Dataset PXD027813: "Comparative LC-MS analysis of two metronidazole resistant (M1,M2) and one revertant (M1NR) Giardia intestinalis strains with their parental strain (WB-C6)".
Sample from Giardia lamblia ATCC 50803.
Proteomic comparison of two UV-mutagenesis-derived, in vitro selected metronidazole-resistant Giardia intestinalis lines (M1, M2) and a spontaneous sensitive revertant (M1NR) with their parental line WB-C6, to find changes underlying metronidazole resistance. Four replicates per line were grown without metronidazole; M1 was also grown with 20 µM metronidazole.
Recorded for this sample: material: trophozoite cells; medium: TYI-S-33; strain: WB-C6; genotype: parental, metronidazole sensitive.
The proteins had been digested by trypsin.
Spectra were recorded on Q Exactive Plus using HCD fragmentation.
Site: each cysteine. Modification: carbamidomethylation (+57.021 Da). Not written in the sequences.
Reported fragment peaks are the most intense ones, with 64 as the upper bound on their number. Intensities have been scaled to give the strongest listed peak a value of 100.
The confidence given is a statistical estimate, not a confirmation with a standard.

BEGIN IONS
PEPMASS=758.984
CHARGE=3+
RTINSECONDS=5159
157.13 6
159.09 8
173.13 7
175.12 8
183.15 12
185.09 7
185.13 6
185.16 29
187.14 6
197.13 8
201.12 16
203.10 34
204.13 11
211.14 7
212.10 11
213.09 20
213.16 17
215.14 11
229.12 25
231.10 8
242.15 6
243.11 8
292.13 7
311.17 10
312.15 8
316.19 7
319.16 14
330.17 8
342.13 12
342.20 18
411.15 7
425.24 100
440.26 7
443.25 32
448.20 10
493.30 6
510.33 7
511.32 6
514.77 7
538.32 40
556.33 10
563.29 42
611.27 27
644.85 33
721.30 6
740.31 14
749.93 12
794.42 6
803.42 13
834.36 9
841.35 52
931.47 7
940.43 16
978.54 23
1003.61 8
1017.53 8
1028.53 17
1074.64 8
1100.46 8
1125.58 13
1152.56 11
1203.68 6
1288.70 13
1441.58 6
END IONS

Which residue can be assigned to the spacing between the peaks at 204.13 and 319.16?
Taking the difference yields 115.03, in agreement with aspartate (D), residue mass 115.03.

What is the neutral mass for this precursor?
With 1.00728 as the proton mass, (m/z − 1.00728) × 3 = 2273.930 Da.

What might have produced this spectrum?
#1 VLSWGCMPDECVTEYEDGK: 0.99

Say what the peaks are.
immonium W = 159.09; a2 = 185.16; y2 = 204.13; b2 = 213.16; internal VTE-18 = 312.15; y3 = 319.16; internal VTE = 330.17; internal PDE = 342.13; y4 = 448.20; y5 = 611.27; y12(2+) = 721.30; y6 = 740.31; b7 = 834.36; y7 = 841.35; y8 = 940.43; y9 = 1100.46; y12 = 1441.58

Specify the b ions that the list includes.
b2 and b7.

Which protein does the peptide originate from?
Tenascin-like protein (GL50803_0095162, A8BZA2, Giardia intestinalis), residues 497 to 515.